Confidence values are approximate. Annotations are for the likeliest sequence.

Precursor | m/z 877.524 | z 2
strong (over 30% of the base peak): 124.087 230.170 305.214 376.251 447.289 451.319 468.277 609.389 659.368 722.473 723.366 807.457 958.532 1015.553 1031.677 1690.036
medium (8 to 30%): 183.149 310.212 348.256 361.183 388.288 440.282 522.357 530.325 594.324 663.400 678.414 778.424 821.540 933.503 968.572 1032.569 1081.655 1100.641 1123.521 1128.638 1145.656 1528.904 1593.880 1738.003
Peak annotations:
mz,ion
451.319,y1
522.357,y2
609.389,y3
722.473,y4
821.540,y5
1031.677,y7
376.251,b1
447.289,b2
594.324,b3
723.366,b4
933.503,b6
1032.569,b7
1145.656,b8
530.325,b3-CH4SO
659.368,b4-CH4SO
968.572,b7-CH4SO
1081.655,b8-CH4SO
348.256,a1
310.212,int(PIV)
305.214,cleaved tag
Possible identities:
* [+304.2071]-AAM[+15.9949]EPIVISAK[+304.2071] | 0.99
Mods: a TMTpro tag on the N-terminus, oxidation on M3 and a TMTpro tag on K11
Molecular formula: C66[13C]14H138N14[15N]4O22S
Calculated monoisotopic mass: 1753.0305 Da
Share of listed intensity explained: 50%
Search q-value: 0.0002
Protein match: Talin-1 (Tln1, P26039)
Residues: 1594-1604
Taxon: Mus musculus

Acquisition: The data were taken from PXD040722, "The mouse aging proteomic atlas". This sample is of Mus musculus origin. The sample: strain: C57BL/6J; genotype: wild type; mixed in run: ages 6, 15, 24 and 30 months. The proteins had been digested by trypsin. The instrument used was Orbitrap Fusion Lumos.